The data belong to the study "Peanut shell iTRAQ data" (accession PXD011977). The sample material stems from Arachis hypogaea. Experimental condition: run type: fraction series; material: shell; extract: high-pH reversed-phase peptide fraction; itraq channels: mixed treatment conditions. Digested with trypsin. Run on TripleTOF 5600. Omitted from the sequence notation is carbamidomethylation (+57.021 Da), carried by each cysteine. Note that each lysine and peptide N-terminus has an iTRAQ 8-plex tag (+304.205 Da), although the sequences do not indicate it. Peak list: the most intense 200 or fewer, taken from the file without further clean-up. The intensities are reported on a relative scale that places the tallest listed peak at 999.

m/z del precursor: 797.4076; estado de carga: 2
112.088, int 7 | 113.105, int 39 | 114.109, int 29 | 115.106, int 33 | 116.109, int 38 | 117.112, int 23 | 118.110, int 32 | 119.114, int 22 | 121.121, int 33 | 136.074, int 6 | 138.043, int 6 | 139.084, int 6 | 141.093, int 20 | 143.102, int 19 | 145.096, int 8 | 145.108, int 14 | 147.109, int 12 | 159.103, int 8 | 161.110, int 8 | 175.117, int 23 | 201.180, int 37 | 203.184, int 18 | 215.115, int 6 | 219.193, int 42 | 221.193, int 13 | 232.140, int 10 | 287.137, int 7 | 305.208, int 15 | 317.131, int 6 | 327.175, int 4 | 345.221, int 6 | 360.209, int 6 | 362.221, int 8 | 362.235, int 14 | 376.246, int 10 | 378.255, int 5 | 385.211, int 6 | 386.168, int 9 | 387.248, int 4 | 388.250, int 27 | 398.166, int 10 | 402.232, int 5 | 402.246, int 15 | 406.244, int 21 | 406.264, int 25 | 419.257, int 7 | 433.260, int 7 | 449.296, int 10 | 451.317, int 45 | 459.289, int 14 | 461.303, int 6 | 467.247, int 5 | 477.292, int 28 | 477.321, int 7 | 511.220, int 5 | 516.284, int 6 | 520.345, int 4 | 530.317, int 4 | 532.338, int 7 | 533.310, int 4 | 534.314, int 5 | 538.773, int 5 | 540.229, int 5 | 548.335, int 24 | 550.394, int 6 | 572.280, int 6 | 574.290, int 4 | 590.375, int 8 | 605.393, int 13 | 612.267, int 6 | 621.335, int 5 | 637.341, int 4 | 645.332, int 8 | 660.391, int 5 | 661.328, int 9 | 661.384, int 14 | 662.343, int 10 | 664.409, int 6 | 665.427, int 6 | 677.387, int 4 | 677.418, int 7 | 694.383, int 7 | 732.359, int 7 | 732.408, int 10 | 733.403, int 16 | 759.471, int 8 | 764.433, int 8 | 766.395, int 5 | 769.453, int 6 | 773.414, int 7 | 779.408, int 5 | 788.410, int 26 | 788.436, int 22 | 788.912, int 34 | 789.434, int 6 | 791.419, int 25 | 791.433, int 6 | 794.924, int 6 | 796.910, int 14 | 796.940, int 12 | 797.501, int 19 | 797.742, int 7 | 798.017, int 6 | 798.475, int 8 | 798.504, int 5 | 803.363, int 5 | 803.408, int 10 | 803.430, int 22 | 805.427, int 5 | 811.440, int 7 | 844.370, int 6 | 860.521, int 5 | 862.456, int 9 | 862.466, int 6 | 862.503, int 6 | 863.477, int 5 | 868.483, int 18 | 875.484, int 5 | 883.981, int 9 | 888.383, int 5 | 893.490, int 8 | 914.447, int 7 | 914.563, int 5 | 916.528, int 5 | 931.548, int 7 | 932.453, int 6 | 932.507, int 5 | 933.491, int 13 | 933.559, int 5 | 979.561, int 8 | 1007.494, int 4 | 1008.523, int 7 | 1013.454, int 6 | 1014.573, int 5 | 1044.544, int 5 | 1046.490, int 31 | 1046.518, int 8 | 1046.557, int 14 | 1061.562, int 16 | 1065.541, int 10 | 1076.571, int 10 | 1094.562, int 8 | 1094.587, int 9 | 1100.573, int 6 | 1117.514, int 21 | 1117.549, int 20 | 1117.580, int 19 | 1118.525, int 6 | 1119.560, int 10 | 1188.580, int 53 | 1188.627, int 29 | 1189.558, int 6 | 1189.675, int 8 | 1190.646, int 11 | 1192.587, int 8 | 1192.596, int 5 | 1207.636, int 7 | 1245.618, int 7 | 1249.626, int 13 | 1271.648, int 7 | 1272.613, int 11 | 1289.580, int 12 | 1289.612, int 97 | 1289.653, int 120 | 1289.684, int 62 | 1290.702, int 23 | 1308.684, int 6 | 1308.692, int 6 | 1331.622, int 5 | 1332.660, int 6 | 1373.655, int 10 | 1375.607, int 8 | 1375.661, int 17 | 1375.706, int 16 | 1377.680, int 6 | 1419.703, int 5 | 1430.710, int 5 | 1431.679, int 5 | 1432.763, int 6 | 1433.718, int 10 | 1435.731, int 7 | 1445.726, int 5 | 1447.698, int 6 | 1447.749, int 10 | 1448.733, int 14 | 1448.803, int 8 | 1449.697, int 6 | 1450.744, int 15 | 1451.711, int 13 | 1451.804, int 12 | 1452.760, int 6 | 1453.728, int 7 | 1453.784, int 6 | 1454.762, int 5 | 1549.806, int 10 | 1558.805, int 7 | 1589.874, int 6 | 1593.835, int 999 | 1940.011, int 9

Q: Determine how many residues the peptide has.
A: 13 residues in total.

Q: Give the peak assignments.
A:
| m/z | ion |
|---|---|
| 175.117 | y1 +R |
| 232.140 | y2 +G |
| 345.221 | y3 +I |
| 402.246 | y4 +G |
| 803.430 | y8 |
| 932.453 | y9 +E |
| 1046.490 | y10 +N |
| 1117.549 | y11 +A |
| 1188.580 | y12 +A |
| 406.264 | b1 +T |
| 477.292 | b2 +A |
| 548.335 | b3 +A |
| 791.419 | b5 +NE |
| 862.456 | b6 +A |
| 933.491 | b7 +A |
| 1061.562 | b8 +Q |
| 1192.596 | b9 +M |
| 1249.626 | b10 +G |
| 1419.703 | b12 +IG |
| 215.115 | y2-NH3 |
| 914.447 | y9-H2O |
| 459.289 | b2-H2O |
| 530.317 | b3-H2O |
| 773.414 | b5-H2O |
| 1044.544 | b8-NH3 |
| 449.296 | a2 |
| 520.345 | a3 |
| 788.410 | prec-H2O^2 |
| 788.912 | prec-NH3^2 |
| 1593.835 | prec |
| 112.088 | imm. R-NH3 |
| 113.105 | reporter ion |
| 114.109 | reporter ion |
| 115.106 | reporter ion |
| 116.109 | reporter ion |
| 117.112 | reporter ion |
| 118.110 | reporter ion |
| 119.114 | reporter ion |
| 121.121 | reporter ion |

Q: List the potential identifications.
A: TAANEAAQMGIGR (confident)

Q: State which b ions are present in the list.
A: b1, b2, b3, b5, b6, b7, b8, b9, b10 and b12.

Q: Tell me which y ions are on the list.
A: y1, y2, y3, y4, y8, y9, y10, y11 and y12.

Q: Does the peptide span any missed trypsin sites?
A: Count: 0.